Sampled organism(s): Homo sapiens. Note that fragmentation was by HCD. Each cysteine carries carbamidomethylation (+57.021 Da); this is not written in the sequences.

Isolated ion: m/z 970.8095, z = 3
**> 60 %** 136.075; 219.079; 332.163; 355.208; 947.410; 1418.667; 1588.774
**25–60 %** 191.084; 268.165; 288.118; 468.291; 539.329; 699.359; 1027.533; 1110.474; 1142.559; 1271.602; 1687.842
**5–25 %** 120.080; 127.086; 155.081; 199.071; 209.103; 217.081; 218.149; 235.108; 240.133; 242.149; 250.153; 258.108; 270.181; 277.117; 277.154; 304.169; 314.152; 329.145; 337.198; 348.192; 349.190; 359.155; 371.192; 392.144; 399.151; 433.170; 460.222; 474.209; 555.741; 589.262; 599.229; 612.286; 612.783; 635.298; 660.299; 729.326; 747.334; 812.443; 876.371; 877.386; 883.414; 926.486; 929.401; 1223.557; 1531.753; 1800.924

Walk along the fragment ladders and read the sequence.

The 3+ precursor ion, m/z 970.8095, has neutral mass 2909.407 Da.

The y series goes from the C-terminus, and its starting value is water plus a proton (19.018):
y2 218.149: +199.131 = possibly A + K
y3 355.208: +137.059 = H
y4 468.291: +113.083 = L/I
y5 539.329: +71.038 = A
y6 699.359: +160.030 = C(+57.02)
y7 812.443: +113.084 = L/I
y8 926.486: +114.043 = N
y9 1027.533: +101.047 = T
y10 1142.559: +115.026 = D
y11 1271.602: +129.043 = E
y12 1418.667: +147.065 = F
y13 1531.753: +113.086 = L/I
y14 1588.774: +57.021 = G
y15 1687.842: +99.068 = V
y16 1800.924: +113.082 = L/I
From the final y ion to the full peptide (MH+): 1109.49 = unidentified residues

Take a proton (1.007) as the start and read the b series from the N-terminus:
b2 219.079: +218.072 = possibly A + M(+15.99), or M + S
b3 332.163: +113.084 = L/I
b4 460.222: +128.059 = Q
b5 589.262: +129.040 = E
b6 660.299: +71.037 = A
b7 747.334: +87.035 = S
b8 876.371: +129.037 = E
b9 947.410: +71.039 = A
b10 1110.474: +163.064 = Y
b11 1223.557: +113.083 = L/I

So far the sequence reads (218.072 Da)LQEASEAYLVGLFEDTNLCALH(199.131 Da), with masses in place of the unread parts. L is written for L/I.

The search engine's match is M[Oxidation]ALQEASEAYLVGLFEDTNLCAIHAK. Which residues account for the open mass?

M[Oxidation]A accounts for the 218.072 gap (calc. 218.073).
AK accounts for the 199.131 gap (calc. 199.132).
Its calculated mass is 2909.394 Da, and the precursor gives 2909.407.

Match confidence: almost certain
Matched peaks:
120.080  Imm-F
136.075  Imm-Y
155.081  b2-64
191.084  a2
199.071  int. SE-18
209.103  int. HA
217.081  int. SE
218.149  y2
219.079  b2
235.108  int. AY
242.149  int. LQ
258.108  int. QE
268.165  b3-64
270.181  int. LVG
277.117  int. FE
277.154  int. YL
288.118  int. EAS
304.169  a3
314.152  b3-18
329.145  int. QEA
332.163  b3
337.198  y3-18
348.192  int. AYL
355.208  y3
359.155  int. ASEA
371.192  int. LQE
392.144  int. FED
460.222  b4
468.291  y4
539.329  y5
589.262  b5
660.299  b6
699.359  y6
729.326  b7-18
747.334  b7
812.443  y7
876.371  b8
883.414  b9-64
926.486  y8
929.401  b9-18
947.410  b9
1027.533  y9
1110.474  b10
1142.559  y10
1223.557  b11
1271.602  y11
1418.667  y12
1531.753  y13
1588.774  y14
1687.842  y15
1800.924  y16